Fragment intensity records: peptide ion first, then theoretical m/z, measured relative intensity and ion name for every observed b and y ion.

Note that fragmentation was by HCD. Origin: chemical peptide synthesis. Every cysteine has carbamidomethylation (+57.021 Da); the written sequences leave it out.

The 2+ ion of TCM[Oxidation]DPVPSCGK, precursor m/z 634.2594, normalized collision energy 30
147.113:0.030 = y(1)|204.134:0.050 = y(2)|262.086:0.310 = b(2)|364.165:0.070 = y(3)|409.121:0.050 = b(3)|451.197:0.070 = y(4)
503.720:0.020 = y(9)++|524.148:0.210 = b(4)|548.250:1.000 = y(5)|583.736:0.080 = y(10)++|621.201:0.030 = b(5)|647.318:0.040 = y(6)
720.269:0.130 = b(6)|744.371:0.520 = y(7)|859.398:0.210 = y(8)|1006.433:0.200 = y(9)

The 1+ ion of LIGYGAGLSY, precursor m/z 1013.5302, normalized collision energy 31
182.081:0.146 = y(1)|227.175:0.625 = b(2)|269.113:1.000 = y(2)|284.197:0.927 = b(3)|382.197:0.115 = y(3)|439.219:0.073 = y(4)
447.260:0.104 = b(4)|510.256:0.052 = y(5)|567.277:0.260 = y(6)|575.319:0.177 = b(6)|632.340:0.667 = b(7)|730.341:0.125 = y(7)
745.424:0.208 = b(8)|787.362:0.094 = y(8)|832.456:0.083 = b(9)

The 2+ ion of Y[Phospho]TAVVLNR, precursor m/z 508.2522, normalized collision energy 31
175.119:0.120 = y(1)|289.162:0.140 = y(2)|345.085:0.190 = b(2)|402.246:0.470 = y(3)|416.122:0.200 = b(3)|501.314:1.000 = y(4)
515.190:0.090 = b(4)|600.383:0.590 = y(5)|614.259:0.010 = b(5)|671.420:0.820 = y(6)|772.468:0.080 = y(7)